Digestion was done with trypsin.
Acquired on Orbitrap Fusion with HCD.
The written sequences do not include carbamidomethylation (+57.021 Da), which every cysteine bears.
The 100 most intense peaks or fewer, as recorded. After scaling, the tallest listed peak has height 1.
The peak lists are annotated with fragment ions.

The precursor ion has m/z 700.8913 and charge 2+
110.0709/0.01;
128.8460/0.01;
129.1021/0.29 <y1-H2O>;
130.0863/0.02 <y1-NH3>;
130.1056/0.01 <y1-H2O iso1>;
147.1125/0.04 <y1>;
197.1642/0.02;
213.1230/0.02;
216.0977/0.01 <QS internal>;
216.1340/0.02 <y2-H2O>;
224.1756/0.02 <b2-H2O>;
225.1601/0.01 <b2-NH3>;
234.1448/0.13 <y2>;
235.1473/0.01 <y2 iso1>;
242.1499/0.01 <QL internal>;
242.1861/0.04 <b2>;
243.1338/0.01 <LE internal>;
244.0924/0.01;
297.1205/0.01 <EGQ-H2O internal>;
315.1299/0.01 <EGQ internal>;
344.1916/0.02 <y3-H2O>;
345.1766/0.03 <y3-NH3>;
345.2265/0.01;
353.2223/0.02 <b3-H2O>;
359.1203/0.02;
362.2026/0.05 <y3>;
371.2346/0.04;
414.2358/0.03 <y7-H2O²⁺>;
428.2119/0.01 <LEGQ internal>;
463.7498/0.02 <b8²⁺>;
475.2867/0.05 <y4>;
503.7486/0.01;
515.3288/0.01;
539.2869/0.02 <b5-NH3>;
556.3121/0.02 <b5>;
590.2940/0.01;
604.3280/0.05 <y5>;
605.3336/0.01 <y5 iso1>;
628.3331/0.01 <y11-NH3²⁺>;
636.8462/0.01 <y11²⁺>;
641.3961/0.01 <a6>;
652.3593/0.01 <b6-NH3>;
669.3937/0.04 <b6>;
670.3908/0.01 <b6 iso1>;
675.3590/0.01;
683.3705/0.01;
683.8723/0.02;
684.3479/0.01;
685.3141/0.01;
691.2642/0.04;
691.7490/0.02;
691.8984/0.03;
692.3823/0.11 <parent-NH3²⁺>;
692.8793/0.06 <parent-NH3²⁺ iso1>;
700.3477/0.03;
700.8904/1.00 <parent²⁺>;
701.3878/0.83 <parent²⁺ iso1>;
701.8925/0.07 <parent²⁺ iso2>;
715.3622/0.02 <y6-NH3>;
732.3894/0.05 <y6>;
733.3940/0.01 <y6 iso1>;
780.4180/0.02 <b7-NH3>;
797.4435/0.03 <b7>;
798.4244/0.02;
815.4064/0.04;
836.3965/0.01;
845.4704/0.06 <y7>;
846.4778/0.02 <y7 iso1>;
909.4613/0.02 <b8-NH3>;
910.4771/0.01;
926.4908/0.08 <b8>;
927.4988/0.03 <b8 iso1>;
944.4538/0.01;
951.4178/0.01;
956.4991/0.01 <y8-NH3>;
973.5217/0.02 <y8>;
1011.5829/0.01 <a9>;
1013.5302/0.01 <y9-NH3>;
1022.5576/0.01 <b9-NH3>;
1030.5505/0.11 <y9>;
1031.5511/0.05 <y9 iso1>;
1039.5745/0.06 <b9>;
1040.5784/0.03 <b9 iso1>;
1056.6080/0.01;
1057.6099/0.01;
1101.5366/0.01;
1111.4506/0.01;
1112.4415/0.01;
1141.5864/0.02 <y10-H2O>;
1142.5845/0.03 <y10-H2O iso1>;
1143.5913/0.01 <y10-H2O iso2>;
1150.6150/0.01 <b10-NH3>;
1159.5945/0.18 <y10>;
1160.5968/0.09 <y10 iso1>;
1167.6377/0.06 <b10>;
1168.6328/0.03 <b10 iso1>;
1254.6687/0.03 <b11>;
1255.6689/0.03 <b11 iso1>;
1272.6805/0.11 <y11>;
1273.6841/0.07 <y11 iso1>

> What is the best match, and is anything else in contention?
- KLEGQLQELQSK (prob. 0.99)

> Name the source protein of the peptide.
Myosin heavy chain 11 (Myh11, A0A8I5ZNN9), residues 1263 to 1274.

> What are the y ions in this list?
y1, y2, y3, y4, y5, y6, y7, y8, y9, y10 and y11.

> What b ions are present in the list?
b2, b5, b6, b7, b8, b9, b10 and b11.

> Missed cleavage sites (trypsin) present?
1, C-terminal to K1.